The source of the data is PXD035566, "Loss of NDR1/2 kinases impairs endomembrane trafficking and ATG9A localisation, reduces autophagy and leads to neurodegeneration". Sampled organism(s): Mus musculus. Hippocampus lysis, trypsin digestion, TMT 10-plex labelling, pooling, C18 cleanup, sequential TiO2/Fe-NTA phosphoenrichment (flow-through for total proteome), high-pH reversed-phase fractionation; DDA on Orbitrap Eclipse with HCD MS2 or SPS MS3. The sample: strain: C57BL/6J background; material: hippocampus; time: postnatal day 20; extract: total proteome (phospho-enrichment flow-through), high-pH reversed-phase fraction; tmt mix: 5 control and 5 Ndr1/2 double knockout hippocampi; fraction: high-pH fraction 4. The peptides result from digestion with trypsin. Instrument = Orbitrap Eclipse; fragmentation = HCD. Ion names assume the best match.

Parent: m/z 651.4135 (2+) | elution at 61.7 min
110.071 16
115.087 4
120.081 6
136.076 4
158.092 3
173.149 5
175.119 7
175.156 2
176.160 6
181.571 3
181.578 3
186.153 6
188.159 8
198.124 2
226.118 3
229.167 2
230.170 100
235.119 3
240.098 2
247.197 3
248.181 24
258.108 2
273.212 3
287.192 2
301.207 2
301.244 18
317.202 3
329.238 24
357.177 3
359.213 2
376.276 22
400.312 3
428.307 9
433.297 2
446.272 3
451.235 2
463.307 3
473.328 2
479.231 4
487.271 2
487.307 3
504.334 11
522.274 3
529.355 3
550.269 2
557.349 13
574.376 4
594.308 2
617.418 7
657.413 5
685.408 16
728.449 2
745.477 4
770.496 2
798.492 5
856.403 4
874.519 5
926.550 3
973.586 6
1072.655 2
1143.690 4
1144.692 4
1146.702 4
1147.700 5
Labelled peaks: 230.170 (cleaved tag); 329.238 (b1); 376.276 (y1); 301.244 (a1); 685.408 (b4); 557.349 (b3); 504.334 (y2); 428.307 (b2); 617.418 (y3); 973.586 (y6); 798.492 (b5); 874.519 (y5); 657.413 (a4); 745.477 (y4); 357.177 (int(VEQ)); 529.355 (a3); 487.307 (y2-NH3); 400.312 (a2); 926.550 (b6); 770.496 (a5); 728.449 (y4-NH3)
Sequence: [+229.1629]-VVEQLQK[+229.1629] (99%)
Chemical formula: C53[13C]8H106N12[15N]2O16 | Share of listed intensity explained: 60% | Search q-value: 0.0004 | Organism: Mus musculus | Observed mass: 1300.812 Da | Stretches of unproven order: none